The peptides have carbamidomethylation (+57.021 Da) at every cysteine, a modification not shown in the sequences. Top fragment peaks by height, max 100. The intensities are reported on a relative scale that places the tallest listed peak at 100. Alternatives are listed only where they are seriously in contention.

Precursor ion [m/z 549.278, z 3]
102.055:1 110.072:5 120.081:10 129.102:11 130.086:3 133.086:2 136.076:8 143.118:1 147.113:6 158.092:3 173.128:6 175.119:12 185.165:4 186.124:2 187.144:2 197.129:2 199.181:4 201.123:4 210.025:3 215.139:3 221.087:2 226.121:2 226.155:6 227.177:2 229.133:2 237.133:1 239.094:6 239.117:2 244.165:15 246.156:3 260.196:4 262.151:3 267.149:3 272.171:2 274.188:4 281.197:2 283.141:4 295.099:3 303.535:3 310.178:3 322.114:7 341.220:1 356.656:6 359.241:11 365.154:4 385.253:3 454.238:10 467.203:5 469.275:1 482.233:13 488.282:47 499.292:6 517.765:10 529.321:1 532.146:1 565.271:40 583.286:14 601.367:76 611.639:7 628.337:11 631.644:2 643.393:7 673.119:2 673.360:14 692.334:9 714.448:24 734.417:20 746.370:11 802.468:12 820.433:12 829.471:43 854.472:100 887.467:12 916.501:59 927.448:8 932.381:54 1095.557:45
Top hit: HTGSVTM(+15.99)SDIIEIAR
How sure: 99%
Close rivals: nothing close
Modified residues: oxidation on M7 | Elemental formula: C68H116N20O25S | Share of listed intensity explained: 52% | Backbone bonds with an ion: 11 of 14
Peaks accounted for:
175.119  y1
246.156  y2
359.241  y3
488.282  y4
601.367  y5
714.448  y6
829.471  y7
916.501  y8
239.117  b2
482.233  b5
583.286  b6
932.381  b9
158.092  y1-NH3
229.133  y2-NH3
746.370  y14-NH3 2+
365.154  b4-H2O
565.271  b6-H2O
283.141  b6-H2O 2+
356.656  b7-H2O 2+
454.238  a5
173.128  internal VT-CO
199.181  internal II-CO
201.123  internal VT
227.177  internal II
102.055  imm(E)
110.072  imm(H)

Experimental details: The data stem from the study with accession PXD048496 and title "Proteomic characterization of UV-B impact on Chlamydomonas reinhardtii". Origin (species): Chlamydomonas reinhardtii. Recorded for this sample: material: cells, membrane-enriched pellet; treatment: UV-B; time: 16 h; medium: High Salt Medium. Protein digestion was performed with trypsin. These spectra were measured on Q Exactive HF.